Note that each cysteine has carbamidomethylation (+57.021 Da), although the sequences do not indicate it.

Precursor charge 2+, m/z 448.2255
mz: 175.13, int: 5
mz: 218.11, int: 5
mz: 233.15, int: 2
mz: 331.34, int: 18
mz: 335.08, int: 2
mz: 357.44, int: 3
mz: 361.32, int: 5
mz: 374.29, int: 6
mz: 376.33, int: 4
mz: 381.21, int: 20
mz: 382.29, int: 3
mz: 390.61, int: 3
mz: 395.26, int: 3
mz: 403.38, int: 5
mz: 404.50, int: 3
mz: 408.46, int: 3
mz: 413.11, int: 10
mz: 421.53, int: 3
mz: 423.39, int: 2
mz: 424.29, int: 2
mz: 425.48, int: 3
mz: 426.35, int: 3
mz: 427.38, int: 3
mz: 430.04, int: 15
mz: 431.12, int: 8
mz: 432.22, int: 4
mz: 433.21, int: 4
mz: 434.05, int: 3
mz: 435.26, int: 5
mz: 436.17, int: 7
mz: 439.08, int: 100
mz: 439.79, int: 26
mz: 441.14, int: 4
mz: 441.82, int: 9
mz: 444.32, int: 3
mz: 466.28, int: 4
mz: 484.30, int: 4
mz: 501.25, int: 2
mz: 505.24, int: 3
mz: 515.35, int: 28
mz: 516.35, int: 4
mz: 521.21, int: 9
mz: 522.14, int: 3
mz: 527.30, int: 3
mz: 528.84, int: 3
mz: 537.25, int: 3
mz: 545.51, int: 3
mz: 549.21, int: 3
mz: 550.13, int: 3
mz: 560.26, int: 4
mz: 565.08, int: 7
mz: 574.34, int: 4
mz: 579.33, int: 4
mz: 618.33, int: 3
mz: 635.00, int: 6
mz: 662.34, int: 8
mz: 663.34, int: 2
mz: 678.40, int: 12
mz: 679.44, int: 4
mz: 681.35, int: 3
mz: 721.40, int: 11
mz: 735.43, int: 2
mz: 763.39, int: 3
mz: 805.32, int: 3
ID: CGYALGVR (confidence 99%)
Modified residues: only the fixed ones | Molecular formula: C38H62N12O11S | Calculated monoisotopic mass: 894.4382 Da | Mass error: -1.9 ppm | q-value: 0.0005 | Residues whose order the peaks leave open: G6-V7
Marked peaks:
mz: 175.13, int: 5 y1
mz: 218.11, int: 5 b2
mz: 233.15, int: 2 ?
mz: 331.34, int: 18 y3
mz: 335.08, int: 2 ?
mz: 357.44, int: 3 ?
mz: 361.32, int: 5 ?
mz: 374.29, int: 6 ?
mz: 376.33, int: 4 ?
mz: 381.21, int: 20 b3
mz: 382.29, int: 3 b3+i
mz: 390.61, int: 3 ?
mz: 395.26, int: 3 ?
mz: 403.38, int: 5 ?
mz: 404.50, int: 3 ?
mz: 408.46, int: 3 ?
mz: 413.11, int: 10 ?
mz: 421.53, int: 3 ?
mz: 423.39, int: 2 ?
mz: 424.29, int: 2 ?
mz: 425.48, int: 3 ?
mz: 426.35, int: 3 ?
mz: 427.38, int: 3 ?
mz: 430.04, int: 15 ?
mz: 431.12, int: 8 ?
mz: 432.22, int: 4 ?
mz: 433.21, int: 4 ?
mz: 434.05, int: 3 ?
mz: 435.26, int: 5 ?
mz: 436.17, int: 7 ?
mz: 439.08, int: 100 precursor-H2O^2
mz: 439.79, int: 26 ?
mz: 441.14, int: 4 ?
mz: 441.82, int: 9 ?
mz: 444.32, int: 3 y4
mz: 466.28, int: 4 ?
mz: 484.30, int: 4 ?
mz: 501.25, int: 2 ?
mz: 505.24, int: 3 ?
mz: 515.35, int: 28 y5
mz: 516.35, int: 4 y5+i
mz: 521.21, int: 9 ?
mz: 522.14, int: 3 ?
mz: 527.30, int: 3 ?
mz: 528.84, int: 3 ?
mz: 537.25, int: 3 ?
mz: 545.51, int: 3 ?
mz: 549.21, int: 3 ?
mz: 550.13, int: 3 ?
mz: 560.26, int: 4 ?
mz: 565.08, int: 7 ?
mz: 574.34, int: 4 ?
mz: 579.33, int: 4 ?
mz: 618.33, int: 3 ?
mz: 635.00, int: 6 ?
mz: 662.34, int: 8 ?
mz: 663.34, int: 2 ?
mz: 678.40, int: 12 y6
mz: 679.44, int: 4 y6+i
mz: 681.35, int: 3 ?
mz: 721.40, int: 11 b7
mz: 735.43, int: 2 y7
mz: 763.39, int: 3 ?
mz: 805.32, int: 3 ?

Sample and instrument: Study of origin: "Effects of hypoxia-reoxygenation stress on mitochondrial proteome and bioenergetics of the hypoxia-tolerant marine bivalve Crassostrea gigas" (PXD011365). Sample organism: Magallana gigas. Experimental condition: material: gill mitochondria; extract: phosphoprotein-enriched mitochondrial proteins. Digestion of the proteins employed trypsin. Fragment tolerance: 0.5 m/z.